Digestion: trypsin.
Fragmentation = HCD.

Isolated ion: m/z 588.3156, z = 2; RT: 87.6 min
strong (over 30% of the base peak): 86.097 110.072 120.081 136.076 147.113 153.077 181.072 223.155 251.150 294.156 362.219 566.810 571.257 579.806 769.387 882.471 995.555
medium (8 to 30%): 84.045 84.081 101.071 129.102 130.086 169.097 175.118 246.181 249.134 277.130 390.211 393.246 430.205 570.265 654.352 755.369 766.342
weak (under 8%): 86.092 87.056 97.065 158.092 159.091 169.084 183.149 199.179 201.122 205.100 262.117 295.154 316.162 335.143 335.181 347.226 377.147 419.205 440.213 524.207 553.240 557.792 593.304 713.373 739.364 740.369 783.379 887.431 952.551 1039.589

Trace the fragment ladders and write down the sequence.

The neutral mass is 1174.617 Da for the 2+ precursor at m/z 588.3156.

We read the y series from the C-terminus, starting from water plus a proton (19.018):
y1 147.113: +128.095 = K
y2 246.181: +99.068 = V
y3 393.246: +147.065 = F
y? 769.387: +376.141 = unidentified residues
y? 882.471: +113.084 = L/I
y? 995.555: +113.084 = L/I
From the end of the y ladder to the whole peptide (MH+): 180.07 = H with the terminal +43.01

b-ion ladder, read starting at the N-terminus, from a single proton (1.007):
b1 181.072: +180.065 = H with the terminal +43.01
b2 294.156: +113.084 = L/I
b? 783.379: +489.223 = unidentified residues
The whole peptide (MH+ - H2O) lies 374.23 above the last b ion, matching unidentified residues

Result: [Carbamyl]-HLL<376.141>FVK, incomplete where a mass is shown. Any L could be I.

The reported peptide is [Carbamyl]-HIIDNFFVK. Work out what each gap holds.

DNF accounts for the 376.141 gap (calc. 376.138).
Peptide mass: 1174.613 Da (calculated).

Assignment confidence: near certain
Ions assigned: 84.081 (imm. K-NH3), 86.097 (imm. L/I), 87.056 (imm. N), 110.072 (imm. H), 120.081 (imm. F), 129.102 (y(1)-H2O), 130.086 (y(1)-NH3), 147.113 (y(1)), 153.077 (a(1)), 181.072 (b(1)), 246.181 (y(2)), 262.117 (NF internal), 294.156 (b(2)), 377.147 (DNF internal), 393.246 (y(3)), 579.806 (prec-NH3(2+)), 769.387 (y(6)), 783.379 (b(6)), 882.471 (y(7)), 995.555 (y(8))